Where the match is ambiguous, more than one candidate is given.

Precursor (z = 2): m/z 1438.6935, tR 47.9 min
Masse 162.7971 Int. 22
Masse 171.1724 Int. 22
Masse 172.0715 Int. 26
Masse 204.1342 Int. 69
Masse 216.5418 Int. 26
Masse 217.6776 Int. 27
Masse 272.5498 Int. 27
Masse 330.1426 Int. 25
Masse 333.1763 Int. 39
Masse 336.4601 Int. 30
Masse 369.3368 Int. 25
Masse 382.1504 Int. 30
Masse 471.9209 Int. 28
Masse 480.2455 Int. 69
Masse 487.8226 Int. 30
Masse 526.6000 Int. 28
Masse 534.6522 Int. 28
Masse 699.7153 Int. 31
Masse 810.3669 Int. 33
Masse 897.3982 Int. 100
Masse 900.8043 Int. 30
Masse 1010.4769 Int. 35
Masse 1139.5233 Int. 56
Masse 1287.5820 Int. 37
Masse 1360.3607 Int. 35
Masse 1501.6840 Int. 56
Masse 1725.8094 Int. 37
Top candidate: GNFPSYLQNLQLNTFEISSNEFEGK [fairly confident]
Molecular formula: C129H190N32O43
Precursor mass error: +2.1 ppm
Share of listed intensity explained: 52%
Protein's organism: Flavobacterium johnsoniae
Neutral mass: 2875.372 Da
Order taken from the database: G1-N2, F3-L12, N13-F15, S19-E21, G24-K25
Fragment assignments: 172.0715 is b2, 204.1342 is y2, 333.1763 is y3, 480.2455 is y4, 810.3669 is y7, 897.3982 is y8, 1010.4769 is y9, 1139.5233 is y10, 1501.6840 is y13, 1725.8094 is y15-NH3

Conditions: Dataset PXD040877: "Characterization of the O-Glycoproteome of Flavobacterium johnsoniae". Taxon: Flavobacterium johnsoniae UW101. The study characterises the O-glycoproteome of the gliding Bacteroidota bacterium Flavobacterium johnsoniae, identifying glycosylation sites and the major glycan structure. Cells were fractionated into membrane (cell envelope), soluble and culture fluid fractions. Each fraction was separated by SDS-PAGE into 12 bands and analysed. Experimental condition: strain: UW101; extract: SDS-PAGE gel bands, trypsin digest. The proteins had been digested by trypsin. Tandem mass spectra were obtained on Orbitrap Fusion Lumos.